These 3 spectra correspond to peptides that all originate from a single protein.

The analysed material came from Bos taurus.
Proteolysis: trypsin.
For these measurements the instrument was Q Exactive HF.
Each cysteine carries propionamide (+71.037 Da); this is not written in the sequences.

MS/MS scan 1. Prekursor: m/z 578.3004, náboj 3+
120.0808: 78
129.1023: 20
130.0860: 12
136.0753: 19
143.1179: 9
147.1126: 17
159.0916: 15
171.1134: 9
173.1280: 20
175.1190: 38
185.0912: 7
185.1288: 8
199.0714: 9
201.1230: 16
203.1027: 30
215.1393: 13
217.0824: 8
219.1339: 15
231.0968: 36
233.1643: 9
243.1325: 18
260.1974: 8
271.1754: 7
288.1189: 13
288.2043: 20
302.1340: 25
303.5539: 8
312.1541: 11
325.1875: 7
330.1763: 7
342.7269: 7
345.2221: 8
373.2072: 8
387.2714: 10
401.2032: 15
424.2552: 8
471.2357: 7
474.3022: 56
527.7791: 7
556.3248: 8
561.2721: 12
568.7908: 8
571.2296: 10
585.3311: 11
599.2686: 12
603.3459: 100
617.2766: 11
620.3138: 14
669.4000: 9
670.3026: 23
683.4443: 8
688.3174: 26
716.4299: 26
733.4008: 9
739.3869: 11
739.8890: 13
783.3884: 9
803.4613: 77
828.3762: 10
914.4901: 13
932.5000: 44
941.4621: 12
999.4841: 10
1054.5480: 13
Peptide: TEAVSEALESLESVLR 0.90
Fragment assignments:
m/z 143.12: int. AV-CO
m/z 171.11: int. AV
m/z 173.13: int. SL-CO
m/z 175.12: y1+
m/z 185.13: int. AL
m/z 199.07: int. SE-H2O
m/z 201.12: int. SL
m/z 203.10: a2+
m/z 215.14: int. LE-CO
m/z 217.08: int. SE
m/z 231.10: b2+
m/z 243.13: int. LE
m/z 271.18: y2-NH3+
m/z 288.12: int. SEA
m/z 288.20: y2+
m/z 302.13: b3+
m/z 373.21: a4+
m/z 387.27: y3+
m/z 401.20: b4+
m/z 474.30: y4+
m/z 585.33: y5-H2O+
m/z 599.27: b6-H2O+
m/z 603.35: y5+
m/z 617.28: b6+
m/z 670.30: b7-H2O+
m/z 688.32: b7+
m/z 716.43: y6+
m/z 783.39: b8-H2O+
m/z 803.46: y7+
m/z 914.49: y8-H2O+
m/z 932.50: y8+

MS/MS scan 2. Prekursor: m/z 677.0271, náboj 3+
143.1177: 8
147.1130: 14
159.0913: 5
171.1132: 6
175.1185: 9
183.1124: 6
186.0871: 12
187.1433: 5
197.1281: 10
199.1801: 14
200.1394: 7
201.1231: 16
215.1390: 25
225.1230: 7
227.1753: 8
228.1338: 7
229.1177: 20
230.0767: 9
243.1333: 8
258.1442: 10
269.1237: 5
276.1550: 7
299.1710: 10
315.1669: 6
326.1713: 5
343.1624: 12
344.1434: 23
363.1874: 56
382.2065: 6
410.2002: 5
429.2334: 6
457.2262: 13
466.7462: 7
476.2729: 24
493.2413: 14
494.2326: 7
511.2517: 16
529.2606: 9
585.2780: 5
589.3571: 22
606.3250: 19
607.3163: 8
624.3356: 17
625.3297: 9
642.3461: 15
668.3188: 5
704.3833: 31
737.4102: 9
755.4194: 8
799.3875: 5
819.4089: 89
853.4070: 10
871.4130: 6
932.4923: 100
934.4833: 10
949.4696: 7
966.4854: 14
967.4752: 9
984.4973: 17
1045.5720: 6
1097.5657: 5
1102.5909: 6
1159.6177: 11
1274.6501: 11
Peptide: ELGQTLIDGGILDDIISEK 0.99
Fragment assignments:
m/z 143.12: int. LG-CO
m/z 147.11: y1+
m/z 171.11: int. LG
m/z 183.11: int. IS-H2O
m/z 186.09: int. GQ
m/z 199.18: int. LI-CO
m/z 201.12: int. IS
m/z 215.14: a2+
m/z 225.12: b2-H2O+
m/z 227.18: int. LI
m/z 228.13: int. GGI
m/z 229.12: int. ID
m/z 230.08: int. DGG
m/z 243.13: b2+
m/z 258.14: y2-H2O+
m/z 276.16: y2+
m/z 299.17: int. LGQ
m/z 343.16: int. IDGG
m/z 344.14: int. LDD
m/z 363.19: y3+
m/z 410.20: y7++
m/z 429.23: int. DIIS
m/z 457.23: int. ILDD
m/z 466.75: y8++
m/z 476.27: y4+
m/z 511.25: b5-H2O+
m/z 529.26: b5+
m/z 589.36: y5+
m/z 624.34: b6-H2O+
m/z 625.33: b6-NH3+
m/z 642.35: b6+
m/z 704.38: y6+
m/z 737.41: b7-H2O+
m/z 755.42: b7+
m/z 819.41: y7+
m/z 932.49: y8+
m/z 966.49: b10-H2O+
m/z 967.48: b10-NH3+
m/z 984.50: b10+
m/z 1045.57: y9+
m/z 1097.57: b11+
m/z 1102.59: y10+
m/z 1159.62: y11+
m/z 1274.65: y12+

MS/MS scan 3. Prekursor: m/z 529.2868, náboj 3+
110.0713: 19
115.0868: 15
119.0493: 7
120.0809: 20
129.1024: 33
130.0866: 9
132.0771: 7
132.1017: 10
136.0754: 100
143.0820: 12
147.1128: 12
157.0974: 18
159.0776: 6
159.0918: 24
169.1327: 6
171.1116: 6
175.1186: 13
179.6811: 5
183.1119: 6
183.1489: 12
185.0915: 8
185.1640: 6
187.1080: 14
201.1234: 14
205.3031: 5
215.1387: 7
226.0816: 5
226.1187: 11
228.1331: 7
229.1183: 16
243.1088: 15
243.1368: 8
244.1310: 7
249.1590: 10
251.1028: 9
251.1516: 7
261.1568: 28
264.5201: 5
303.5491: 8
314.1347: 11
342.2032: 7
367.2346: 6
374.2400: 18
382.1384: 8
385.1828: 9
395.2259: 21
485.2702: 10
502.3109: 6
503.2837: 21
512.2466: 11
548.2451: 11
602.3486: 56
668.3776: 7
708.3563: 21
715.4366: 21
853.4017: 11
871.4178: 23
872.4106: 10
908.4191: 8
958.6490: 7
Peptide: SPPLPTDYLVEINK 0.99
Fragment assignments:
m/z 129.10: y1-H2O+
m/z 130.09: y1-NH3+
m/z 136.08: imm. Y
m/z 147.11: y1+
m/z 157.10: a2+
m/z 185.09: b2+
m/z 201.12: int. VE-CO
m/z 228.13: int. IN
m/z 229.12: int. VE
m/z 243.14: y4-H2O++
m/z 244.13: y2-NH3+
m/z 261.16: y2+
m/z 314.13: int. PTD
m/z 342.20: int. LVE
m/z 367.23: a4+
m/z 374.24: y3+
m/z 395.23: b4+
m/z 485.27: y4-H2O+
m/z 503.28: y4+
m/z 602.35: y5+
m/z 708.36: b7+
m/z 715.44: y6+
m/z 853.40: b8-H2O+
m/z 871.42: b8+

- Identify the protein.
  Utrophin (UTRN, A0AAA9TJR2).